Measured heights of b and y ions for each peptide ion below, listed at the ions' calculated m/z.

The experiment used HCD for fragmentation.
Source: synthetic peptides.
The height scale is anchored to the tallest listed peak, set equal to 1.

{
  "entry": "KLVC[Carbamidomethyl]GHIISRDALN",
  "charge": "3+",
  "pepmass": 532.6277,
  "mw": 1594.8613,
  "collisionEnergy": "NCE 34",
  "m_z": [133.061,242.186,246.145,251.146,341.255,348.187,404.729,451.259,519.788,548.299,558.307,588.310,628.314,640.351,675.342,675.869,677.848,695.366,732.411,734.390,788.426,808.450,901.510,1038.569,1095.591],
  "relInt": [0.656,0.066,0.044,0.032,0.028,0.308,0.094,0.042,0.117,0.096,0.073,0.058,0.266,0.085,0.553,0.315,0.523,0.509,0.112,0.487,1.000,0.076,0.379,0.076,0.098],
  "ion": ["y1","b2","y2","b4(2+)","b3","b6(2+)","b7(2+)","y8(2+)","y9(2+)","y10(2+)","b5","y5","y11(2+)","b11(2+)","y6","b12(2+)","y12(2+)","b6","b13(2+)","y13(2+)","y7","b7","y8","y9","y10"]
}

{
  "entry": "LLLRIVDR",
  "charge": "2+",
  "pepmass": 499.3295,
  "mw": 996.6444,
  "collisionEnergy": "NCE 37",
  "m_z": [175.119,227.175,290.146,329.703,340.259,386.245,389.214,442.787,496.361,502.298,609.445,658.399,708.513,771.484,823.540],
  "relInt": [1.000,0.303,0.046,0.029,0.018,0.076,0.084,0.059,0.146,0.260,0.046,0.005,0.085,0.010,0.572],
  "ion": ["y1","b2","y2","y5(2+)","b3","y6(2+)","y3","y7(2+)","b4","y4","b5","y5","b6","y6","b7"]
}

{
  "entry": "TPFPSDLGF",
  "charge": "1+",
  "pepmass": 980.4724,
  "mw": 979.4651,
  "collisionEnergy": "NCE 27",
  "m_z": [166.086,199.108,223.108,336.192,346.176,443.229,451.219,530.261,538.251,635.304,645.288,758.372,782.372,815.393,879.425],
  "relInt": [0.004,0.055,0.017,0.008,0.101,0.044,0.015,0.060,0.014,1.000,0.202,0.187,0.311,0.064,0.099],
  "ion": ["y1","b2","y2","y3","b3","b4","y4","b5","y5","y6","b6","b7","y7","b8","y8"]
}

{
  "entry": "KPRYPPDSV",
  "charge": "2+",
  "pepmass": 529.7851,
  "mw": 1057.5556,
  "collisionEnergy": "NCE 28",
  "m_z": [118.086,205.118,370.216,382.256,417.198,427.730,465.738,471.246,514.251,545.319,642.372,833.415,854.452,930.468,941.484],
  "relInt": [0.152,0.406,0.174,0.073,0.151,0.938,0.109,0.690,0.184,0.190,0.144,0.124,0.453,1.000,0.189],
  "ion": ["y1","y2","b6(2+)","b3","y4","b7(2+)","y8(2+)","b8(2+)","y5","b4","b5","y7","b7","y8","b8"]
}

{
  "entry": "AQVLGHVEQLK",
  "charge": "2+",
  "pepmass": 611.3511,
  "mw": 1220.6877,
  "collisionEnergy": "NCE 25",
  "m_z": [147.113,200.103,260.197,299.171,377.216,388.255,405.727,412.255,462.269,469.277,481.756,511.803,517.298,538.298,575.833,606.336,616.366,705.404,753.425,810.447,834.447,923.531,962.505,1022.599,1075.589],
  "relInt": [0.179,1.000,0.090,0.677,0.019,0.082,0.049,0.138,0.160,0.054,0.042,0.592,0.125,0.019,0.125,0.102,0.149,0.077,0.215,0.775,0.086,0.678,0.123,0.477,0.157],
  "ion": ["y1","b2","y2","b3","y6(2+)","y3","y7(2+)","b4","y8(2+)","b5","b9(2+)","y9(2+)","y4","b10(2+)","y10(2+)","b6","y5","b7","y6","y7","b8","y8","b9","y9","b10"]
}

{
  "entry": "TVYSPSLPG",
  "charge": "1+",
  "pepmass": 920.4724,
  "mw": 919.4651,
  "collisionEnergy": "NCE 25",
  "m_z": [173.092,201.123,286.176,364.187,373.208,451.219,470.261,548.271,557.293,635.304,748.388,845.440],
  "relInt": [0.187,0.113,0.092,0.132,0.006,0.361,1.000,0.280,0.239,0.198,0.996,0.021],
  "ion": ["y2","b2","y3","b3","y4","b4","y5","b5","y6","b6","b7","b8"]
}

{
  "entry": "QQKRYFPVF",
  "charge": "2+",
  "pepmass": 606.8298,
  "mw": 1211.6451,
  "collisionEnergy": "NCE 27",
  "m_z": [166.086,257.124,265.155,362.207,426.230,474.756,509.276,524.290,704.384,828.440,851.452,948.505,956.535,1047.573,1084.594],
  "relInt": [0.468,0.152,0.068,0.873,0.090,0.322,0.113,0.921,0.098,0.112,1.000,0.041,0.370,0.188,0.060],
  "ion": ["y1","b2","y2","y3","b6(2+)","b7(2+)","y4","b8(2+)","b5","y6","b6","b7","y7","b8","y8"]
}

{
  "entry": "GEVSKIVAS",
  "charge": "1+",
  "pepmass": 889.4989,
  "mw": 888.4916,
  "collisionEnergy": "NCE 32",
  "m_z": [106.050,187.071,286.140,373.172,501.267,517.334,604.366,614.351,703.435,713.419,784.456],
  "relInt": [0.038,0.116,0.200,0.375,0.288,0.091,0.062,1.000,0.018,0.481,0.212],
  "ion": ["y1","b2","b3","b4","b5","y5","y6","b6","y7","b7","b8"]
}

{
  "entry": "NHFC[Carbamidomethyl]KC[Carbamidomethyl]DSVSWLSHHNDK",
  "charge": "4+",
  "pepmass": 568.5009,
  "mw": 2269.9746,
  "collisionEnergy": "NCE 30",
  "m_z": [147.113,252.109,257.124,262.140,325.654,369.170,376.183,399.178,424.171,425.712,481.684,513.242,559.208,562.268,571.599,611.802,618.250,624.942,650.300,655.318,673.965,687.303,708.964,712.831,719.651,737.333,792.847,850.417,856.894,1036.496,1123.528],
  "relInt": [0.337,1.000,0.080,0.065,0.091,0.230,0.195,0.281,0.073,0.085,0.217,0.661,0.179,0.592,0.064,0.215,0.168,0.253,0.279,0.412,0.634,0.097,0.200,0.341,0.058,0.960,0.379,0.321,0.173,0.069,0.090],
  "ion": ["y1","b2","y4(2+)","y2","y5(2+)","y6(2+)","y3","b3","b6(2+)","y7(2+)","b7(2+)","y4","b4","y9(2+)","y14(3+)","y10(2+)","b10(2+)","y15(3+)","y5","y11(2+)","y16(3+)","b5","b17(3+)","y12(2+)","y17(3+)","y6","y13(2+)","y7","y14(2+)","y8","y9"]
}

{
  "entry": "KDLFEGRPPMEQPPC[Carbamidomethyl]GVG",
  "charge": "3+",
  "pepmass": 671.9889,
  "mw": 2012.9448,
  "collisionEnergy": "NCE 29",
  "m_z": [175.108,232.129,244.129,357.213,392.160,423.727,489.213,586.265,633.324,650.821,714.851,755.842,763.377,811.903,846.447,891.919,920.429,1300.635,1428.694],
  "relInt": [0.068,0.019,0.022,0.021,0.009,0.010,0.033,0.132,0.015,0.140,1.000,0.012,0.190,0.037,0.050,0.103,0.391,0.021,0.018],
  "ion": ["y2","y3","b2","b3","y4","b7(2+)","y5","y6","b5","b11(2+)","b12(2+)","y14(2+)","b13(2+)","b14(2+)","b7","b15(2+)","b16(2+)","b11","b12"]
}

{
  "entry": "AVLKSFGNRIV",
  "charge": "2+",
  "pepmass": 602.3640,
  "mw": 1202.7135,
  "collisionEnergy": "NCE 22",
  "m_z": [118.086,171.113,284.197,412.292,460.769,487.283,499.324,517.311,543.825,558.336,566.846,646.392,705.404,792.436,920.531,1033.615],
  "relInt": [0.046,0.172,0.195,0.254,0.311,0.097,0.220,0.796,0.630,0.254,0.078,0.183,0.388,1.000,0.203,0.103],
  "ion": ["y1","b2","b3","b4","y8(2+)","b9(2+)","b5","y9(2+)","b10(2+)","y5","y10(2+)","b6","y6","y7","y8","y9"]
}

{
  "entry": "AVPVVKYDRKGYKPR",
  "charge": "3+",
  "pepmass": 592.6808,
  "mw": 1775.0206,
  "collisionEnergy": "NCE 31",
  "m_z": [171.113,175.119,268.166,367.234,452.777,466.302,510.291,591.823,620.352,655.870,705.404,748.446,754.938,803.465,904.548],
  "relInt": [0.109,0.021,0.013,0.012,0.064,0.011,0.021,0.104,0.014,0.201,0.461,0.013,0.141,1.000,0.013],
  "ion": ["b2","y1","b3","b4","y7(2+)","b5","y8(2+)","y9(2+)","y5","y10(2+)","y11(2+)","y6","y12(2+)","y13(2+)","y7"]
}

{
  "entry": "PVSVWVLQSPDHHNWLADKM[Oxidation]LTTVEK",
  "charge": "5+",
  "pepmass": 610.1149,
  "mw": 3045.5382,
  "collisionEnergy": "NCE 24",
  "m_z": [147.113,197.128,276.155,284.160,383.229,419.223,476.271,483.270,540.784,569.308,576.302,577.319,594.962,613.645,632.844,668.377,673.349,684.339,690.403,713.349,725.884,737.376,756.036,781.461,782.906,793.730,826.753,888.779,1026.004],
  "relInt": [0.078,0.124,0.026,0.058,0.136,0.036,0.019,0.073,0.023,0.605,0.079,0.042,0.067,0.141,0.077,0.905,0.036,0.506,0.031,1.000,0.045,0.094,0.752,0.077,0.039,0.654,0.108,0.057,0.030],
  "ion": ["y1","b2","y2","b3","b4","y7(2+)","y4","y8(2+)","y9(2+)","b5","y10(2+)","y5","b15(3+)","y15(3+)","y11(2+)","b6","b12(2+)","y17(3+)","y6","y18(3+)","y12(2+)","b19(3+)","y19(3+)","b7","y13(2+)","y20(3+)","y21(3+)","y22(3+)","y17(2+)"]
}